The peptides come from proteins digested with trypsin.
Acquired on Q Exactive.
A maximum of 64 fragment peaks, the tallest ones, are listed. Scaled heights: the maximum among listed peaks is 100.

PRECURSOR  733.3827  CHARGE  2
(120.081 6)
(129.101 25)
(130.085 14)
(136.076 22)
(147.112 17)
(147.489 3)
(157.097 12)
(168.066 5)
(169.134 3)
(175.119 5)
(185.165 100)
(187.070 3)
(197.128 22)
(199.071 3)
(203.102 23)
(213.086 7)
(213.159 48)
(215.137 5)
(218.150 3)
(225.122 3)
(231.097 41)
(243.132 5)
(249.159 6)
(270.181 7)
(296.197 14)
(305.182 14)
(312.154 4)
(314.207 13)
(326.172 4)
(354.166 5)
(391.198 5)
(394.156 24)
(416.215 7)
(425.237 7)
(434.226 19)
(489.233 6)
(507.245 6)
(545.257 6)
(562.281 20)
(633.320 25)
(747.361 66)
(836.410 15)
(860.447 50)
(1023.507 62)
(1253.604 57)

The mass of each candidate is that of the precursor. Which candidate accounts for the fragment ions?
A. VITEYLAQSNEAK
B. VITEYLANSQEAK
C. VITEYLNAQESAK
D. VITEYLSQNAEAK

C = VITEYLNAQESAK.

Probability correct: 99%
What each peak is: 129.101 y1-H2O, 130.085 y1-NH3, 136.076 immonium Y, 147.112 y1, 185.165 a2, 197.128 IT-H2O internal, 203.102 TE-CO internal, 213.086 TE-H2O internal, 213.159 b2, 215.137 IT internal, 218.150 y2, 231.097 TE internal, 296.197 b3-H2O, 305.182 y3, 314.207 b3, 391.198 YLN internal, 416.215 y4-H2O, 425.237 b4-H2O, 434.226 y4, 507.245 ITEY internal, 545.257 y5-NH3, 562.281 y5, 633.320 y6, 747.361 y7, 860.447 y8, 1023.507 y9, 1253.604 y11